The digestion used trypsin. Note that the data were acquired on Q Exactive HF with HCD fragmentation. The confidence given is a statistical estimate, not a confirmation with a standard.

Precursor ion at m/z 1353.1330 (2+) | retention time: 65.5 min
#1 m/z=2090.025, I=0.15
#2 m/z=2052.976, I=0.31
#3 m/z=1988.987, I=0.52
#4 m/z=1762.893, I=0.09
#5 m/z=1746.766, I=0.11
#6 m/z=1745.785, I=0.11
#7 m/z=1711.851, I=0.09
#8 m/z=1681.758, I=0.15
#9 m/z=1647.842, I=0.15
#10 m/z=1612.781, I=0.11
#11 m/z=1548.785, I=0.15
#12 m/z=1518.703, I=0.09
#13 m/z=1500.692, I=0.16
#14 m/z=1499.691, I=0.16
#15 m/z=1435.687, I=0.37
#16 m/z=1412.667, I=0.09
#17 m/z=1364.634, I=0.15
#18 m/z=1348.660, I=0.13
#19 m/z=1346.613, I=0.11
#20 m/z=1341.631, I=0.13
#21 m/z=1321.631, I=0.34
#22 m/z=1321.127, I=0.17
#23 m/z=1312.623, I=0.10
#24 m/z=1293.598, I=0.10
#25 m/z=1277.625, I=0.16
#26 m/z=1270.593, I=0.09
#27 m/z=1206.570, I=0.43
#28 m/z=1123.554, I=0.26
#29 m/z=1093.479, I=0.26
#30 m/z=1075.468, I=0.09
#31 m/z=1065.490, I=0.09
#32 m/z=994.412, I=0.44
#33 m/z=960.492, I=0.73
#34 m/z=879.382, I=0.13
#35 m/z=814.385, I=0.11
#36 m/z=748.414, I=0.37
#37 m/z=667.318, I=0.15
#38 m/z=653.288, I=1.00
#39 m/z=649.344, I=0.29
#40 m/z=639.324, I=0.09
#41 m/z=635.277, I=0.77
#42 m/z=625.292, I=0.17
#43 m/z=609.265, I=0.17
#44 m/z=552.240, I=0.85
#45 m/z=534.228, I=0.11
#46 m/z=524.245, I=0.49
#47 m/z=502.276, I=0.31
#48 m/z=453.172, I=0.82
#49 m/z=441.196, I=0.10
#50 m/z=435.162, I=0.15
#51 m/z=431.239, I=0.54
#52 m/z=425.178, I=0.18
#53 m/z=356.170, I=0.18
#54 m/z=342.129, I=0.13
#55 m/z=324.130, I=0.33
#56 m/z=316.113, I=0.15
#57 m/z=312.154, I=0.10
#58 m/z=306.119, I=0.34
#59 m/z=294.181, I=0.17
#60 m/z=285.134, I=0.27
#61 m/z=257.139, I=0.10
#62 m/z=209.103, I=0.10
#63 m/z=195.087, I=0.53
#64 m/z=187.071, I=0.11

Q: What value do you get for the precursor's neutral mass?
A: Using (m/z − 1.00728) × 2, the mass is 2704.251 Da.

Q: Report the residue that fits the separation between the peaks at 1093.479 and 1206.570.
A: The gap amounts to 113.091; the matching residue is leucine or isoleucine (L/I) at residue mass 113.084.

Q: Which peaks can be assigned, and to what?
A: 294.181 -> y2, 431.239 -> y3, 502.276 -> y4, 649.344 -> y5, 748.414 -> y6, 960.492 -> y8, 1123.554 -> y9, 1270.593 -> y10, 1341.631 -> y11, 1412.667 -> y12, 1499.691 -> y13, 1612.781 -> y14, 1711.851 -> y15, 2052.976 -> y18, 195.087 -> b2, 324.130 -> b3, 453.172 -> b4, 552.240 -> b5, 653.288 -> b6, 879.382 -> b8, 994.412 -> b9, 1093.479 -> b10, 1206.570 -> b11, 1293.598 -> b12, 1364.634 -> b13, 1277.625 -> y11-CH4SO, 1348.660 -> y12-CH4SO, 1548.785 -> y14-CH4SO, 1647.842 -> y15-CH4SO, 2090.025 -> y19-CH4SO, 306.119 -> b3-H2O, 435.162 -> b4-H2O, 534.228 -> b5-H2O, 635.277 -> b6-H2O, 1075.468 -> b10-H2O, 1346.613 -> b13-H2O, 1518.703 -> b15-CH4SO, 425.178 -> a4, 524.245 -> a5, 625.292 -> a6, 1065.490 -> a10, 1321.127 -> precursor-CH4SO^2+, 187.071 -> GE internal, 209.103 -> AH internal, 257.139 -> HF-CO internal, 285.134 -> HF internal, 312.154 -> PDV internal, 316.113 -> GEE internal, 342.129 -> PED internal, 356.170 -> FAH internal, 441.196 -> PEDV internal, 667.318 -> PDVFAH internal, 1321.631 -> precursor-CH4SO^2+ M+1, 1500.692 -> y13 M+1

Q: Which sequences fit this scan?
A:
1) HGEEVTPEDVLSAAM[+15.9949]YPDVFAHFK - near certain, 99%

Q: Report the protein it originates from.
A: Pyruvate carboxylase, mitochondrial (PC, P11498), residues 998 to 1021.